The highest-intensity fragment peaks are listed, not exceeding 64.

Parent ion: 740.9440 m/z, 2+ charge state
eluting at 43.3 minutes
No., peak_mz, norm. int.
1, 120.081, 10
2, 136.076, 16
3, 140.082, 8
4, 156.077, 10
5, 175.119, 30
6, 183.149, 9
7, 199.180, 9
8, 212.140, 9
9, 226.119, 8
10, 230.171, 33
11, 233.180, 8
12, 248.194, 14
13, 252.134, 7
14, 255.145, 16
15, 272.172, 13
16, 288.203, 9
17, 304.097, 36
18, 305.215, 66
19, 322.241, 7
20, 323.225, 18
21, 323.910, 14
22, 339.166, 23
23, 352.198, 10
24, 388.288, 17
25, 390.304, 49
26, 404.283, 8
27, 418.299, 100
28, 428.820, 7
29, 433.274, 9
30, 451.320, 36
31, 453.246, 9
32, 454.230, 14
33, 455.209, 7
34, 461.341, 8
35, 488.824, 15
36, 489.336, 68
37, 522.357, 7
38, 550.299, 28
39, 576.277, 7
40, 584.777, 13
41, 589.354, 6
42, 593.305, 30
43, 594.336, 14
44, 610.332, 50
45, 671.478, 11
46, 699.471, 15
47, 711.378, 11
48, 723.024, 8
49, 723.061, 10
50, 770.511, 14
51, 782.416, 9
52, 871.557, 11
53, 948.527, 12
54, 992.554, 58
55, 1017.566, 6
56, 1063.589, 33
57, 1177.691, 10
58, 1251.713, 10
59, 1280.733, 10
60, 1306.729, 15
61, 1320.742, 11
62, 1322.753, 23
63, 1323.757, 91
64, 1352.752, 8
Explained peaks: 175.12 -> y1 | 272.17 -> y2 | 610.33 -> y6 | 711.38 -> y7 | 782.42 -> y8 | 992.55 -> y10 | 1063.59 -> y11 | 418.30 -> b1 | 489.34 -> b2 | 699.47 -> b4 | 770.51 -> b5 | 871.56 -> b6 | 255.15 -> y2-NH3 | 593.31 -> y6-NH3 | 390.30 -> a1 | 461.34 -> a2 | 671.48 -> a4 | 252.13 -> internal PPG | 339.17 -> internal PPGS | 305.22 -> whole tag
Putative peptide: (+304.21)-LAPLATPPGSPR
Assignment confidence: very strong, 99%
Matched intensity: 49%
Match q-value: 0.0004
From protein: Potassium voltage-gated channel subfamily C member 3 (Kcnc3, A0A8J8XF86)
Position in protein: 746-757
Observed mass: 1479.873 Da
Order not shown by the fragments: P3-L4, P7-S10

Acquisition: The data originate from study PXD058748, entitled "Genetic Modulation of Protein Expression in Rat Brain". In terms of species, the sample is from Rattus norvegicus. Enzyme: trypsin. MS instrument: Orbitrap Fusion | fragmentation: HCD.